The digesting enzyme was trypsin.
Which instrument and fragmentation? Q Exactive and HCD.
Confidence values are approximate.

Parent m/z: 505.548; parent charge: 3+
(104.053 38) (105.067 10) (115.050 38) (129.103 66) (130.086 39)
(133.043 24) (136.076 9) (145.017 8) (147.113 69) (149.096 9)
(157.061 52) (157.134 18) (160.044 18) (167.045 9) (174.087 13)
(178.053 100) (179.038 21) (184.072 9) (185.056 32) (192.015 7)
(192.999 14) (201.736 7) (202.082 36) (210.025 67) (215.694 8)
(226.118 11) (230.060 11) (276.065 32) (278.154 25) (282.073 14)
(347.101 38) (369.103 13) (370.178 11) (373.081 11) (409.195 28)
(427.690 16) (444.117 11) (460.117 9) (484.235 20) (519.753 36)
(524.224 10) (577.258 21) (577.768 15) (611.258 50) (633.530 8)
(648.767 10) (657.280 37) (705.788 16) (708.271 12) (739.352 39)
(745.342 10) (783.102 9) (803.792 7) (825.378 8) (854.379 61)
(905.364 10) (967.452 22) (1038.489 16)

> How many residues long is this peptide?
It has 13 residues.

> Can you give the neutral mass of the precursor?
A neutral mass of 1513.622 Da follows from (m/z − 1.00728) × 3.

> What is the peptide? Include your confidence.
1. SNC(cam)DAIDKSDMMK (confidence 0.99)

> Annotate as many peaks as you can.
{"immonium M": 104.05, "y1-H2O": 129.10, "y1-NH3": 130.09, "immonium C(cam)": 133.04, "y1": 147.11, "a2": 174.09, "b2-H2O": 184.07, "b2-NH3": 185.06, "b2": 202.08, "int. C(cam)D": 276.07, "y2": 278.15, "int. C(cam)DA": 347.10, "y6²⁺": 370.18, "y3": 409.20, "y7²⁺": 427.69, "b4-NH3": 460.12, "y8²⁺": 484.24, "y9²⁺": 519.75, "y4": 524.22, "y10²⁺": 577.26, "y5": 611.26, "y11-NH3²⁺": 648.77, "y11²⁺": 657.28, "y12-NH3²⁺": 705.79, "y6": 739.35, "y7": 854.38, "y8": 967.45, "y9": 1038.49}

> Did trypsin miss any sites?
n = 1; after K8.

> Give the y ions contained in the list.
y1, y2, y3, y4, y5, y6, y7, y8, y9, y10 and y11.

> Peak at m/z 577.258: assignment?
m/z 577.258 is assigned as y10²⁺, that is, the last 10 residues (DAIDKSDMMK), charge 2+.